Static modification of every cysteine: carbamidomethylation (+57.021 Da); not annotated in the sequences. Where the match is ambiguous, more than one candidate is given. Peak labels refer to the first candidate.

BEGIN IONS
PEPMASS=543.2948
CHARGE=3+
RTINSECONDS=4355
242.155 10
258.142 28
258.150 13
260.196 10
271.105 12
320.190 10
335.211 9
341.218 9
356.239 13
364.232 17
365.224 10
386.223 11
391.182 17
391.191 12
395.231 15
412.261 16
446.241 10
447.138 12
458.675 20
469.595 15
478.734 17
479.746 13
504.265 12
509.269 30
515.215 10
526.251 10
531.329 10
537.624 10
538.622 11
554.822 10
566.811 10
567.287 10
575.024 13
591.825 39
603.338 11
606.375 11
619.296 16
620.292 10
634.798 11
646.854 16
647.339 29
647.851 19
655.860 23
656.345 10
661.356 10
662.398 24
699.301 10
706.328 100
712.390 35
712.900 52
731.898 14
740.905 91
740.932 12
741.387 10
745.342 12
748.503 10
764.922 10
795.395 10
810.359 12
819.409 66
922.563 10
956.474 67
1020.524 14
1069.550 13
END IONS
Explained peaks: 258.142 [y2-H2O]; 391.182 [y3]; 446.241 [b4]; 478.734 [y8++]; 504.265 [y4]; 537.624 [precursor-NH3+++]; 591.825 [y10++]; 619.296 [y5]; 646.854 [y11-H2O++]; 647.339 [y11-NH3++]; 655.860 [y11++]; 706.328 [y6]; 712.390 [y12++]; 731.898 [y13-H2O++]; 740.905 [y13++]; 741.387 [b13++]; 819.409 [y7]; 922.563 [b8]; 956.474 [y8]; 1069.550 [y9]
Proposed peptide: FGLQLIHISDLDEK
Probability: 99%
Mods: none | Elemental formula: C74H118N18O23 | Calculated monoisotopic mass: 1626.8617 Da | Error: +0.5 ppm | Share of listed intensity explained: 51% | Bond coverage: 12 of 13 | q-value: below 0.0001 | Measured neutral mass: 1626.863 Da | Order not fixed by the main ion series: D12-E13

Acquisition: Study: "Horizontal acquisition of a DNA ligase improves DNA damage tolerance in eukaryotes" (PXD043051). The sample originates from Adineta vaga. Experimental condition: material: whole animal soluble protein extract. The digest was prepared with trypsin. For these measurements the instrument was timsTOF Pro.